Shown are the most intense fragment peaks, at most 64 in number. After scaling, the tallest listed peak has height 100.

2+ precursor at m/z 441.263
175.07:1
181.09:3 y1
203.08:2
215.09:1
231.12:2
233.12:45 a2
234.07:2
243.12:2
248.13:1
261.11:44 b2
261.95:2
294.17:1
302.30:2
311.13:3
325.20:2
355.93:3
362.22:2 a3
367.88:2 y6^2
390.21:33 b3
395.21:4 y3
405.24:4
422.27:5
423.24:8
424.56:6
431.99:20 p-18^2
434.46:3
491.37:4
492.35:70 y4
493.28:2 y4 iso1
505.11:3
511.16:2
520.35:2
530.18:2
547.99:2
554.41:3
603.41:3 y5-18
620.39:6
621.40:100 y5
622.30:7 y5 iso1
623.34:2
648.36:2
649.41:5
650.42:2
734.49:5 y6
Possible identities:
1. FLEPTLR(+6.02) (99%)
Calculated mass: 880.5114 Da
Matched intensity: 80%
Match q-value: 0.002
Protein match: Aspartate--tRNA ligase, cytoplasmic (DARS1, P14868)
Location: 339-345
Species: Homo sapiens
Observed mass: 880.511 Da
Stretches of unproven order: T5-L6

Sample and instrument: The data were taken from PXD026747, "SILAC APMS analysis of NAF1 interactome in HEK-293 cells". The biological material was derived from Homo sapiens. SILAC (light/medium/heavy) GFP-Trap IP, SDS-PAGE, ten gel slices, in-gel trypsin digestion, nanoLC on LTQ Orbitrap Elite, CID in ion trap. Recorded for this sample: strain: Flp-In T-REx 293; material: cells; time: 3 h induction. The digest was prepared with trypsin. Which instrument? LTQ Orbitrap Elite. Fragment tolerance: 0.5 m/z.